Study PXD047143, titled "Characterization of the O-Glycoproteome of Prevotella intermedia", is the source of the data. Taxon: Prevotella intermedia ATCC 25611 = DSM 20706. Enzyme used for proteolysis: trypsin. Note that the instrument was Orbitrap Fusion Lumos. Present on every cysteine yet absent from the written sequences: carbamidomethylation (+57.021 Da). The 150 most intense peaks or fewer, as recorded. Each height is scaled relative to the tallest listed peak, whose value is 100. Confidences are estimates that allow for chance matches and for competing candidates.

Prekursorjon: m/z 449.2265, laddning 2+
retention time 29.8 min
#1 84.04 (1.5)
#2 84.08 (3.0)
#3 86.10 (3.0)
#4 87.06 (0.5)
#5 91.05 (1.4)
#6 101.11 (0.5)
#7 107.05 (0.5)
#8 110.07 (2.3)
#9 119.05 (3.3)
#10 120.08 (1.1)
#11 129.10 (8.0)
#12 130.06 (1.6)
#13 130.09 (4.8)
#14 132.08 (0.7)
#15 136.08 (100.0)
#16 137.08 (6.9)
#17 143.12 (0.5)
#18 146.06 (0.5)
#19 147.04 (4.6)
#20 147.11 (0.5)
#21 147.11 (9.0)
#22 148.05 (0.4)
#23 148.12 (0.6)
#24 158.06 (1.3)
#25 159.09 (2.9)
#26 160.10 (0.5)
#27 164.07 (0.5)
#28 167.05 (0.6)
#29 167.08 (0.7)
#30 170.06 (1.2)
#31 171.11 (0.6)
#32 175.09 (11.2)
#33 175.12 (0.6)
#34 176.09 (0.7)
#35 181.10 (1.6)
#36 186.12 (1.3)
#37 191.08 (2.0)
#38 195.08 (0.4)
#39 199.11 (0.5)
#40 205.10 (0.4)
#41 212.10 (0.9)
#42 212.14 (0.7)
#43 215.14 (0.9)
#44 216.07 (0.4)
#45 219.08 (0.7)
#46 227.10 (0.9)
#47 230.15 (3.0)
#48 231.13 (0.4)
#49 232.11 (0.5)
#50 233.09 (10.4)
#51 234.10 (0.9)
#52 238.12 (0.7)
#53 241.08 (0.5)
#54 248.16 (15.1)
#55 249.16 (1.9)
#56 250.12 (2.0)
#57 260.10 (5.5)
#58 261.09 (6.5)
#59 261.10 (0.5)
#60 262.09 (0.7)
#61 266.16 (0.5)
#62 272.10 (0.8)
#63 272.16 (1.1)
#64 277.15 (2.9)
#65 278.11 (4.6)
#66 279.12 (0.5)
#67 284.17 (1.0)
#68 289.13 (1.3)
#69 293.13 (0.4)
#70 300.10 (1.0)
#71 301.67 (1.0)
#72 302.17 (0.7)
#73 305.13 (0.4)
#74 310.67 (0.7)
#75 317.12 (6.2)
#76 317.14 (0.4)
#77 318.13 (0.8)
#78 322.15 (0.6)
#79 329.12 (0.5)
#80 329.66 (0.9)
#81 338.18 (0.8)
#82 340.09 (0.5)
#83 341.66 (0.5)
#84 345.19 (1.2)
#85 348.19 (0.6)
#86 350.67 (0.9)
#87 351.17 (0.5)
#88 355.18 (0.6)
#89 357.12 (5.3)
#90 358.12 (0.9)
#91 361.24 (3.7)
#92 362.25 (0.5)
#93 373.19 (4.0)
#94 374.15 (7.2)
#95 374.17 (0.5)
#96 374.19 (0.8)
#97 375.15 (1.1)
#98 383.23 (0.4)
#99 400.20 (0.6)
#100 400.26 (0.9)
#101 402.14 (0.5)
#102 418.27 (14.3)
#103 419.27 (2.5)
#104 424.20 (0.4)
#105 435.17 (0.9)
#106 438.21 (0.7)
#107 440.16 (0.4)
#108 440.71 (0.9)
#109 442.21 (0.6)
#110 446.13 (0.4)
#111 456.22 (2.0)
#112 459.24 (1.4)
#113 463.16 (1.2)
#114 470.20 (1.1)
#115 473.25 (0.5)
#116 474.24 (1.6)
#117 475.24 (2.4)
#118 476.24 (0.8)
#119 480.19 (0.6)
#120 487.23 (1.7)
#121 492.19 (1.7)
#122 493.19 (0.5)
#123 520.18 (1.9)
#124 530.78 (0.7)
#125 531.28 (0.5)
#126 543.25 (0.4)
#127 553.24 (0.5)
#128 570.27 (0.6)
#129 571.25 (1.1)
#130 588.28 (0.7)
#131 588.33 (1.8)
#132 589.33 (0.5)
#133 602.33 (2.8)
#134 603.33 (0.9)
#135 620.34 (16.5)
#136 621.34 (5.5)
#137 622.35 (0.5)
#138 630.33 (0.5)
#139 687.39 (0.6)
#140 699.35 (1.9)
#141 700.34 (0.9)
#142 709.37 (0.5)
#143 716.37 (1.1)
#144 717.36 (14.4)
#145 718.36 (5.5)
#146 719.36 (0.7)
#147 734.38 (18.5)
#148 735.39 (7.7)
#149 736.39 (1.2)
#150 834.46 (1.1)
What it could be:
  YNW(ox)GLTK [fairly high]
Mods: oxidation on W3
Error: -0.9 ppm
Explained intensity: 74%
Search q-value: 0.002
Order not fixed by the main ion series: none
Peak identities: 136.08 -> immonium Y, 734.38 -> y6, 620.34 -> y5, 248.16 -> y2, 717.36 -> y6-NH3, 418.27 -> y4, 147.11 -> y1, 129.10 -> y1-H2O, 735.39 -> y6 isotope, 374.15 -> int NW(ox)G, 137.08 -> immonium Y isotope, 261.09 -> b2-NH3, 317.12 -> int NW(ox), 621.34 -> y5 isotope, 260.10 -> b2-H2O, 718.36 -> y6-NH3 isotope, 130.09 -> y1-NH3, 278.11 -> b2, 373.19 -> int W(ox)GL, 361.24 -> y3, 230.15 -> y2-H2O, 84.08 -> immonium K-NH3, 86.10 -> immonium L/I, 159.09 -> immonium W, 602.33 -> y5-H2O, 419.27 -> y4 isotope, 250.12 -> a2, 520.18 -> b4-NH3, 249.16 -> y2 isotope, 487.23 -> int NW(ox)GL, 474.24 -> int W(ox)GLT, 289.13 -> int NW(ox)-CO, 736.39 -> y6 2nd isotope, 463.16 -> b3-NH3, 272.16 -> int GLT, 375.15 -> int NW(ox)G isotope, 716.37 -> y6-H2O, 301.67 -> y5-H2O 2+, 603.33 -> y5-H2O isotope, 400.26 -> y4-H2O, 215.14 -> int LT, 440.71 -> parent-NH3 2+, 318.13 -> int NW(ox) isotope, 374.19 -> int W(ox)GL isotope, 262.09 -> b2-NH3 isotope, 719.36 -> y6-NH3 2nd isotope, 302.17 -> y5-H2O 2+ isotope, 310.67 -> y5 2+, 480.19 -> b3, 148.12 -> y1 isotope, 171.11 -> int GL, 87.06 -> immonium N, 143.12 -> int GL-CO, 261.10 -> b2-H2O isotope, 160.10 -> immonium W isotope, 362.25 -> y3 isotope, 279.12 -> b2 isotope, 101.11 -> immonium K, 622.35 -> y5 2nd isotope, 231.13 -> y2-NH3